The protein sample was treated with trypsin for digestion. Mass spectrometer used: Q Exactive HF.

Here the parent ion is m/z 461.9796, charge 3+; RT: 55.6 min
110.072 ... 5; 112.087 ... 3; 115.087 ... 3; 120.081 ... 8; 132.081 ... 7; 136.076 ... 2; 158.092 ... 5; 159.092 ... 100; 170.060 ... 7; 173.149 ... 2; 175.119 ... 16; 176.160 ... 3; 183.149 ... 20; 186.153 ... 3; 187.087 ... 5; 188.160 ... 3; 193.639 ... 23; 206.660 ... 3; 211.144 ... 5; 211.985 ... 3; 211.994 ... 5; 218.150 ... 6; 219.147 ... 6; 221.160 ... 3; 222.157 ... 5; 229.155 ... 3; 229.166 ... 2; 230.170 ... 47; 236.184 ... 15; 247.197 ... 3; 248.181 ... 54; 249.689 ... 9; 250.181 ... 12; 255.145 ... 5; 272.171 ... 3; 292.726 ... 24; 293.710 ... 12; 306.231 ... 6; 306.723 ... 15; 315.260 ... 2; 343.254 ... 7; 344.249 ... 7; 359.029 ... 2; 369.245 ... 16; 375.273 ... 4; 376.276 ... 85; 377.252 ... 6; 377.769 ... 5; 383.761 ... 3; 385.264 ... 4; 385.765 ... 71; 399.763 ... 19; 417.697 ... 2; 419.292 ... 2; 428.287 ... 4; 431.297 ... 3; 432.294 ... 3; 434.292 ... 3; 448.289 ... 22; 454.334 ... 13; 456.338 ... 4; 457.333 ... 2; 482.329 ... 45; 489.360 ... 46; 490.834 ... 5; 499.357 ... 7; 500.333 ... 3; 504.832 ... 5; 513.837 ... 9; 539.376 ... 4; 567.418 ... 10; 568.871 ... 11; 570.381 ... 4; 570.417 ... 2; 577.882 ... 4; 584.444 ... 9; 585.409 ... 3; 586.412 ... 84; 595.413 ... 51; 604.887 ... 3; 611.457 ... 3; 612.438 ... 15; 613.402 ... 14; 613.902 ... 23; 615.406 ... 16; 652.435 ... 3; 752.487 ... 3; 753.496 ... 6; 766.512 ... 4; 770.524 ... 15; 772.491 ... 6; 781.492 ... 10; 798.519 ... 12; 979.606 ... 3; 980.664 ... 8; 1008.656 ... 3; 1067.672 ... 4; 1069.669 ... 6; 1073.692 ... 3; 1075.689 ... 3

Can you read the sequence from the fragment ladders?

The neutral mass of the precursor (m/z 461.9796, 3+) is 1382.917 Da.

The y-ion series, read from the C-terminus, with a start of 19.018 (water plus a proton):
y1 376.276: +357.258 = K(+229.16)
y2 489.360: +113.084 = L/I
y3 586.412: +97.052 = P
y4 772.491: +186.079 = W
From the last y ion to the intact peptide (MH+): 611.43 = a stretch that the mass alone does not identify

b ladder, starting at 1.007 for a proton, read from the N-terminus:
b2 499.357: +498.350 = maybe L/I + R, after taking off the terminal +229.16; order not shown
b3 612.438: +113.081 = L/I
b4 798.519: +186.081 = W
b6 1008.656: +210.137 = maybe L/I + P; order not shown
Step from the final b ion to the whole peptide (MH+ - H2O): 357.26 = K(+229.16)

Sequence with mass gaps: <498.350>LWPLK(+229.16). L = Leu or Ile.

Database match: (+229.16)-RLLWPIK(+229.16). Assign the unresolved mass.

498.350 Da is (+229.16)-RL, whose residues add up to 498.348.
The whole peptide comes to 1382.917 Da, against 1382.917 measured.

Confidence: 0.99
Peaks accounted for: y1+ +K(+229.16) 376.276 | y2+ +I 489.360 | y3+ +P 586.412 | y3++ 293.710 | y4+ +W 772.491 | b1++ +(+229.16)-R 193.639 | b2+ +L 499.357 | b2++ 250.181 | b3+ +L 612.438 | b3++ 306.723 | b4+ +W 798.519 | b4++ 399.763 | b5++ +P 448.289 | b6+ +I 1008.656 | b6++ 504.832 | b2-NH3+ 482.329 | b3-NH3+ 595.413 | b4-NH3+ 781.492 | a3+ 584.444 | a4+ 770.524 | a6+ 980.664 | internal-PI-CO 183.149 | internal-PI 211.144 | Imm-R-NH3 112.087 | Imm-W 159.092 | whole tag 230.170